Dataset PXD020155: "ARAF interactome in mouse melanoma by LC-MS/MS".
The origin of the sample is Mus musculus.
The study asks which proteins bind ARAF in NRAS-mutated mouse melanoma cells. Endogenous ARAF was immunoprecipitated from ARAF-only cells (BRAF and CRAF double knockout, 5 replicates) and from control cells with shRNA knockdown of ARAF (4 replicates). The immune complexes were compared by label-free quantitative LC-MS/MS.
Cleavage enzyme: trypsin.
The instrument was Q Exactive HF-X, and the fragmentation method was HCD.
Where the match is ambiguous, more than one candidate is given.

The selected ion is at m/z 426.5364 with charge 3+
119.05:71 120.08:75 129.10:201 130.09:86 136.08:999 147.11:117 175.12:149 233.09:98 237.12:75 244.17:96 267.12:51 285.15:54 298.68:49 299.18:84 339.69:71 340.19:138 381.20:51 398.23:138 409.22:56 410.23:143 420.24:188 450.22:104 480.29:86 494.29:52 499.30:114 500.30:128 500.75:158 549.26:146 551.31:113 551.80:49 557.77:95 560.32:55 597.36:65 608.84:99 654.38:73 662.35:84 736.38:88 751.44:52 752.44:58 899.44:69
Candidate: YNTYMRNTSK (prob. 99%)
Modified residues: none
Calculated mass: 1276.5870 Da
Share of listed intensity explained: 44%
Bonds covered: 5 of 9
From protein: Eukaryotic translation initiation factor 3 subunit H (Eif3h, Q91WK2)
Residues the ladder does not order: M5-S9
Peak annotations: y1-H2O (129.10); y1-NH3 (130.09); imm Y (136.08); y1 (147.11); y7^2 (450.22); y8^2 (500.75); y9-NH3^2 (549.26); y9^2 (557.77); y6 (736.38); y7 (899.44)